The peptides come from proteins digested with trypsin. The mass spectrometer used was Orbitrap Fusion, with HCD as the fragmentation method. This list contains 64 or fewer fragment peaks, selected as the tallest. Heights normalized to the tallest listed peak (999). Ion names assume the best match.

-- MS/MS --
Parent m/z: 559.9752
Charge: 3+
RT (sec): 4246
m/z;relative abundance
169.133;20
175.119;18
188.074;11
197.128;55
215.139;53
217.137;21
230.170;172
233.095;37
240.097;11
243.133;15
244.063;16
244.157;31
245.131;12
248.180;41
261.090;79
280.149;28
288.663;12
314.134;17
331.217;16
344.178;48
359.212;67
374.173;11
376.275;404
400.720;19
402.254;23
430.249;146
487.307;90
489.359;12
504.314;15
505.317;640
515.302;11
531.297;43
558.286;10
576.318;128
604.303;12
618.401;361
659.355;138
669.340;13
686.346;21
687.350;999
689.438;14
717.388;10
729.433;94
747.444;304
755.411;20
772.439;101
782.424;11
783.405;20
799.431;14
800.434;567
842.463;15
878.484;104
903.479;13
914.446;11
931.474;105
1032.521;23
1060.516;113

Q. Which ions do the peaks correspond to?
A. 376.275 y1 +K[TMT6plex], 505.317 y2 +E, 618.401 y3 +I, 747.444 y4 +E, 878.484 y5 +M, 359.212 b1 +[TMT6plex]-E, 430.249 b2 +A, 687.350 b4 +EQ, 800.434 b5 +L, 931.474 b6 +M, 1060.516 b7 +E, 487.307 y2-H2O, 244.157 y2-H2O^2+, 729.433 y4-H2O, 669.340 b4-H2O, 782.424 b5-H2O, 783.405 b5-NH3, 914.446 b6-NH3, 331.217 a1, 402.254 a2, 531.297 a3, 659.355 a4, 772.439 a5, 903.479 a6, 1032.521 a7, 215.139 int EI-CO, 217.137 int LM-CO, 233.095 int ME-CO, 243.133 int EI, 245.131 int LM, 261.090 int ME, 374.173 int LME, 230.170 intact tag

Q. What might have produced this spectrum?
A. [TMT6plex]-EAEQLMEIEK[TMT6plex] - almost certain

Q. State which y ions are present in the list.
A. y1, y2, y3, y4 and y5.

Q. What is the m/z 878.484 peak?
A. The m/z 878.484 peak is y5, meaning the last 5 residues (MEIEK), charge 1+.